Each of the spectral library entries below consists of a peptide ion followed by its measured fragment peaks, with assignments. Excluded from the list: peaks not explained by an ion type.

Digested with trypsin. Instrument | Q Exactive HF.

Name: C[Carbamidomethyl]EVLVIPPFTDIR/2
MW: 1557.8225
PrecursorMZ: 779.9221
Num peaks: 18
175.118 1 y1
213.159 2 int. VL
262.084 9 a2
288.202 22 y2
290.079 34 b2
361.152 5 a3
389.147 55 b3
474.236 1 a4
502.230 30 b4
573.302 4 a5
601.299 16 b5
748.395 1 y6
828.422 2 y7-NH3
845.447 100 y7
958.531 36 y8
1057.600 24 y9
1170.684 18 y10
1269.749 4 y11
Reliability: near certain, 99%

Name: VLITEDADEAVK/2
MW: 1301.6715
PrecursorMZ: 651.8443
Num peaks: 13
147.112 10 y1
185.164 97 a2
187.143 9 int. IT-CO
201.086 20 int. EA
213.158 100 b2
215.137 15 int. IT
317.216 3 y3
446.257 9 y4
632.321 7 y6
747.346 21 y7
876.389 32 y8
977.435 91 y9
1090.520 56 y10
Reliability: near certain, 99%

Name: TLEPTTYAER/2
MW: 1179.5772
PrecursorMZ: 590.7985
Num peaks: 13
175.118 18 y1
187.143 91 a2
215.138 56 b2
243.133 6 int. LE
344.181 3 b3
375.196 10 y3
419.206 13 y7++
538.261 11 y4
639.307 12 y5
740.356 10 y6
837.406 100 y7
948.437 5 y8-H2O
966.447 32 y8
Reliability: near certain, 99%

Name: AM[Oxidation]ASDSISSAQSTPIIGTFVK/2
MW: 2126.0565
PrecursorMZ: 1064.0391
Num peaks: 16
147.112 7 y1
201.122 3 int. SI
219.078 53 b2
290.115 20 b3
377.146 13 b4
393.246 4 y3
551.316 58 y5
664.399 34 y6
874.534 100 y8
975.588 21 y9
1190.678 26 y11
1261.708 24 y12
1348.743 39 y13
1435.777 72 y14
1548.856 20 y15
1750.919 8 y17
Reliability: near certain, 99%